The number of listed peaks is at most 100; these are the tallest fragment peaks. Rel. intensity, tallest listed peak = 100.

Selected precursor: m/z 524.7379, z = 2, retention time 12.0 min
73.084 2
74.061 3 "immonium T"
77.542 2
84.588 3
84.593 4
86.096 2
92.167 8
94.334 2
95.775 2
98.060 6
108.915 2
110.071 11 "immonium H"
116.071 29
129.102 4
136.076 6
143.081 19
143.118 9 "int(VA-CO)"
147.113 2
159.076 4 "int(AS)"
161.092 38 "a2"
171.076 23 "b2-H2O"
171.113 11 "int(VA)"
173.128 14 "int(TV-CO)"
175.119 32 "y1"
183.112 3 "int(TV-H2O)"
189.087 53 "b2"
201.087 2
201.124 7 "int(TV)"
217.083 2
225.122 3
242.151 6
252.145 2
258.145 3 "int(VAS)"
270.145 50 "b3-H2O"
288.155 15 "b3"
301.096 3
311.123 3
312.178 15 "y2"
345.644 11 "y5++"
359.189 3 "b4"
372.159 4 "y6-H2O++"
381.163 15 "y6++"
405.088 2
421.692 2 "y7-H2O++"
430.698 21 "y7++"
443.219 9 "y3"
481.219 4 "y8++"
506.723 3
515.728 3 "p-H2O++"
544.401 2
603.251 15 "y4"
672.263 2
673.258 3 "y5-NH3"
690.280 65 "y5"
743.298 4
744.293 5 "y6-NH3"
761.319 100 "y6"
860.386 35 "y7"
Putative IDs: {"STVASC[+57.0215]MHR": "99%"}
Formula: C40H69N15O14S2
Theoretical neutral mass: 1047.4590 Da
Precursor error: +2.2 ppm
Matched intensity: 82%
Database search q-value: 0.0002
Residues whose order the peaks leave open: none

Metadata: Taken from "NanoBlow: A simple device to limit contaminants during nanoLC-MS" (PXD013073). Species: Mus musculus. Whole mouse brain lysed in SDC, reduced/alkylated, trypsin digested, HLB-SPE cleanup; Easy-nLC 1000 with 7 cm C18-AQ column, 12 or 120 min gradients, Q Exactive positive mode, top-15 DDA HCD. Conditions of this sample: material: brain tryptic digest; dose: 500 ng peptide injected. Digest: trypsin. Recorded with HCD fragmentation (instrument: Q Exactive).